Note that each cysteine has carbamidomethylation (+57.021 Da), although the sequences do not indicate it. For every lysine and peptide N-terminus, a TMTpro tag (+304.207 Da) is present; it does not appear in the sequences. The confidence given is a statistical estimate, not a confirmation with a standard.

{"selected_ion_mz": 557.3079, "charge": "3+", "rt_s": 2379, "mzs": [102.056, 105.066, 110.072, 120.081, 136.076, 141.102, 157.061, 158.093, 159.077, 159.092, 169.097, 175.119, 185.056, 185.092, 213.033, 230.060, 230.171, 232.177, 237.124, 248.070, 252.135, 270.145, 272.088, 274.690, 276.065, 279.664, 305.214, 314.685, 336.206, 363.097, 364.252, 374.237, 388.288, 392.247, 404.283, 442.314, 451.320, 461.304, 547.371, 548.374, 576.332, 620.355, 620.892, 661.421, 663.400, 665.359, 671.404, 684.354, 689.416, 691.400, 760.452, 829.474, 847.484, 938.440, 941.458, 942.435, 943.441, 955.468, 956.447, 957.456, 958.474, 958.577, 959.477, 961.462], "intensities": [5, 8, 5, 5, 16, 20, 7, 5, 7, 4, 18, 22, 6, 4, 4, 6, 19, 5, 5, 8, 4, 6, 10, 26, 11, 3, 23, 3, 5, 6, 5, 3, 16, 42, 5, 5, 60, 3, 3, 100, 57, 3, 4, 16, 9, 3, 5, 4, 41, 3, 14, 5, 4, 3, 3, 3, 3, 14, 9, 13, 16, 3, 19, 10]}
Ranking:
1. SPSLASCDPK (99%)
Mods: only the fixed ones
Molecular formula: C59[13C]14H122N14[15N]4O23S
Calculated monoisotopic mass: 1668.9002 Da
Explained intensity: 58%
Bonds covered: 8 of 9
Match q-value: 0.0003
From protein: EP1-like glycoprotein 3 (At1g78850, Q9ZVA4)
Protein positions: 350-359
Taxon: Arabidopsis thaliana
Ions assigned: {"y2+": 548.374, "y1+": 451.320, "b3+": 576.332, "b1+": 392.247, "b4+": 689.416, "y2++": 274.690, "whole tag": 305.214, "a4+": 661.421, "b5+": 760.452, "int CD": 276.065, "y3+": 663.400, "int SC": 248.070, "int AS": 159.077, "int SCD": 363.097, "int SC-H2O": 230.060, "b4-H2O+": 671.404, "b6-H2O+": 829.474, "a1+": 364.252, "b6+": 847.484, "int PS": 185.092, "a2+": 461.304}

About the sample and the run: Organism of origin: Arabidopsis thaliana. Conditions of this sample: material: seedlings; medium: MS solid medium. Cleaved with trypsin. Setup: Q Exactive HF, HCD.